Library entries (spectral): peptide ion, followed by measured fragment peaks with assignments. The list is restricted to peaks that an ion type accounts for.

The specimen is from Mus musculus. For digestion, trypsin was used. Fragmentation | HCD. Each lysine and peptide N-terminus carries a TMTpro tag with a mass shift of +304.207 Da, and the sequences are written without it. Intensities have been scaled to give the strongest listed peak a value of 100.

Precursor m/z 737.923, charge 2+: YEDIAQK
136.076:14.5% [imm Y],305.214:19.6% [cleaved tag],440.284:11.6% [a1],451.321:52.7% [y1],468.279:26.6% [b1]
561.369:3.8% [y2-H2O],562.353:10.2% [y2-NH3],579.380:30.5% [y2],597.322:20.3% [b2],650.417:51.1% [y3]
712.348:100.0% [b3],728.918:7.1% [prec-H2O 2+],729.416:7.6% [prec-NH3 2+],763.502:39.1% [y4],797.440:8.4% [a4]
825.433:49.8% [b4],878.527:19.6% [y5],896.470:49.6% [b5],996.536:5.8% [a6],1007.571:20.9% [y6]
1024.529:34.4% [b6]
Match confidence: high, 99%

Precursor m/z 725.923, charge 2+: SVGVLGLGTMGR
158.092:28.7% [y1-NH3],175.119:100.0% [y1],232.140:20.6% [y2],305.215:30.4% [cleaved tag],392.247:52.4% [b1]
491.317:31.1% [b2],548.336:31.5% [b3],647.406:69.9% [b4],691.355:40.5% [y7],716.917:32.4% [prec-H2O 2+]
760.490:30.8% [b5],804.438:41.8% [y8],817.513:47.8% [b6],960.531:85.7% [y10],1059.598:51.8% [y11]
Match confidence: high, 99%